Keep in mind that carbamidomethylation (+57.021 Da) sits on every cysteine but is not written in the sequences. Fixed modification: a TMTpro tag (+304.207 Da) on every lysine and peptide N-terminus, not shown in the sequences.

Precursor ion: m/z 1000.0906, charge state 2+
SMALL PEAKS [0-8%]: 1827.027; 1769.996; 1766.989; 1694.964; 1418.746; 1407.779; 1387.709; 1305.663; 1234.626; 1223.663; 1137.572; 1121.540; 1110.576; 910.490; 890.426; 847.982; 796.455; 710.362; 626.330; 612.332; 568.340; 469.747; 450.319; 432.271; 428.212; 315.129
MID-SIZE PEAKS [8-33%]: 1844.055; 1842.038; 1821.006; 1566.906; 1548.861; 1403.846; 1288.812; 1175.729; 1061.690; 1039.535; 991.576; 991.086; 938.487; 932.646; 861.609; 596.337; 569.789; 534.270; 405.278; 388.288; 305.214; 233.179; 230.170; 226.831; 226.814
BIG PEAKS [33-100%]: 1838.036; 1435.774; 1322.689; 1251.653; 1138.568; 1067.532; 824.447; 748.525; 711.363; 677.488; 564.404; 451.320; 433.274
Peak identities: y1 +K (451.320), y2 +L (564.404), y3 +L (677.488), y4 +A (748.525), y5 +I (861.609), y6 +A (932.646), y7 +E (1061.690), y8 +N (1175.729), y9 +I (1288.812), y10 +D (1403.846), y11 +Y (1566.906), b1 +Q (433.274), b2 +Y (596.337), b3 +D (711.363), b4 +I (824.447), b5 +N (938.487), b6 +E (1067.532), b7 +A (1138.568), b8 +I (1251.653), b9 +A (1322.689), b10 +L (1435.774), b11 +L (1548.861), b7-NH3 (1121.540), b8-NH3 (1234.626), b9-NH3 (1305.663), b10-NH3 (1418.746), a1 (405.278), a2 (568.340), a4 (796.455), a5 (910.490), a6 (1039.535), a7 (1110.576), a8 (1223.663), a10 (1407.779), prec-H2O^2 (991.086), prec-NH3^2 (991.576), internal-NEA (315.129), internal-INEA (428.212), tag ion (305.214)
First choice: QYDINEAIALLK, confident
Molecular formula: C79[13C]14H153N17[15N]4O26 | Calculated mass: 1998.1647 Da | Precursor error: +1.0 ppm | Explained intensity: 79% | Bond coverage: 11 of 11 | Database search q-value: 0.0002 | Order taken from the database: none

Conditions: Digestion of the proteins employed trypsin. The mass spectrometer used for acquisition was Orbitrap Fusion Lumos.